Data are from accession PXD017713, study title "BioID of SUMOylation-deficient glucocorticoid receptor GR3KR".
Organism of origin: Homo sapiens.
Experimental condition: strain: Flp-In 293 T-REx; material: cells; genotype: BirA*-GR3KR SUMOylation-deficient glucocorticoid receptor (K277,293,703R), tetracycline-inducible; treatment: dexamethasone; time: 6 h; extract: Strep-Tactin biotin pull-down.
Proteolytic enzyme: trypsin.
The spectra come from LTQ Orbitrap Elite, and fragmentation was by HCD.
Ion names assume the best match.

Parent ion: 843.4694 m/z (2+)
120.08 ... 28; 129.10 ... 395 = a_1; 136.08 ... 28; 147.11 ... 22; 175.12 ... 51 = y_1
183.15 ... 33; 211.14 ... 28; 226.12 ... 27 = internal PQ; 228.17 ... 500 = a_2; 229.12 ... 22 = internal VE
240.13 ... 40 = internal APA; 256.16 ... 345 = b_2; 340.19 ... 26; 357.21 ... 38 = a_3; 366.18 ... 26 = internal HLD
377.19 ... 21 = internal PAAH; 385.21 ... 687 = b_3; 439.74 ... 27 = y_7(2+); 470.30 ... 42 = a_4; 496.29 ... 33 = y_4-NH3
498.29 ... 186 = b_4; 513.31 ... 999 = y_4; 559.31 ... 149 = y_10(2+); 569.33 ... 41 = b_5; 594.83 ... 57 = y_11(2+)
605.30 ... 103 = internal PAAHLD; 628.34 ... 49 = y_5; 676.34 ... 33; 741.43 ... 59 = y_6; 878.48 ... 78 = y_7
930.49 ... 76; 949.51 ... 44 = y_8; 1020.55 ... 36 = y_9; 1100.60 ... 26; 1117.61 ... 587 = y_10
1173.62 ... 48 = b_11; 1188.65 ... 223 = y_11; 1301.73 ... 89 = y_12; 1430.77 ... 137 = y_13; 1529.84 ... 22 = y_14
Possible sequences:
1) [Carbamidomethyl]-VVEIAPAAHLDPQLR - highly likely, 85%
PTMs: carbamidomethylation on the N-terminus | Molecular formula: C75H124N22O22 | Monoisotopic mass: 1684.9261 Da | Precursor mass error: -1.1 ppm | Species: Homo sapiens | Order not shown by the fragments: P12-L14